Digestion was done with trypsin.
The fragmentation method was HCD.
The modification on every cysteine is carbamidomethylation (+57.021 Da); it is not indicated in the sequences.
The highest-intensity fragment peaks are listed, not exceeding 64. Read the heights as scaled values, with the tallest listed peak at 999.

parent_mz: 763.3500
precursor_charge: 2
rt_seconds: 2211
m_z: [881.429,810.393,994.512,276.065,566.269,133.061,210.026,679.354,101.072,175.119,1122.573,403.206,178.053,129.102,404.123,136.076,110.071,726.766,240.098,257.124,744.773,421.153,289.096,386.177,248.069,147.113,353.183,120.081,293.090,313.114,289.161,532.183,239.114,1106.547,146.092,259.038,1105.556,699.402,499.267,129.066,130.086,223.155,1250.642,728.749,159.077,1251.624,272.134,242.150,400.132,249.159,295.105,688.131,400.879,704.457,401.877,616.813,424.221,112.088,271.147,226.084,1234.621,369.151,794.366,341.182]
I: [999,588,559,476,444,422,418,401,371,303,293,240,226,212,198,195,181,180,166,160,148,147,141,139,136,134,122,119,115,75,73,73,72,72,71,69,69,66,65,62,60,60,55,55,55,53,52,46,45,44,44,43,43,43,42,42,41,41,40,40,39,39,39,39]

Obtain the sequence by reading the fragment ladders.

Precursor m/z 763.3500, charge 2+, neutral mass 1524.685 Da.

Reading the y ions from the C-terminus, with water plus a proton (19.018) as the start:
y1 175.119: +156.101 = R
y2 289.161: +114.042 = N
y3 403.206: +114.045 = N
y4 566.269: +163.063 = Y
y5 679.354: +113.085 = L/I
y6 810.393: +131.039 = M
y7 881.429: +71.036 = A
y8 994.512: +113.083 = L/I
y9 1122.573: +128.061 = Q
y10 1250.642: +128.069 = Q
MH+ minus the last y ion: 275.05 = a gap that may be C(+57.02) + D (this step gives no order)

b series from the N-terminal end, starting value H+ (1.007):
b2 276.065: +275.058 = a gap that may be C(+57.02) + D (this step gives no order)
b3 404.123: +128.058 = Q
b4 532.183: +128.060 = Q

Sequence with mass gaps: (275.058 Da)QQLAMLYNNR. I and L are not distinguished.

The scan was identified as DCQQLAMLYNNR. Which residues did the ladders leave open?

275.058: DC(cam), 275.058 by calculation
The whole peptide comes to 1524.681 Da, against 1524.685 measured.

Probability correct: 99%
Peak labels: Q immonium = 101.072, R-NH3 immonium = 112.088, Y immonium = 136.076, y1 = 175.119, internal-QL = 242.150, a2 = 248.069, internal-QQ = 257.124, y2-NH3 = 272.134, b2 = 276.065, internal-CQ = 289.096, y2 = 289.161, y3-NH3 = 386.177, y3 = 403.206, b3 = 404.123, b4 = 532.183, y4 = 566.269, y5 = 679.354, y6 = 810.393, y7 = 881.429, y8 = 994.512, y9-NH3 = 1105.556, y9 = 1122.573, y10 = 1250.642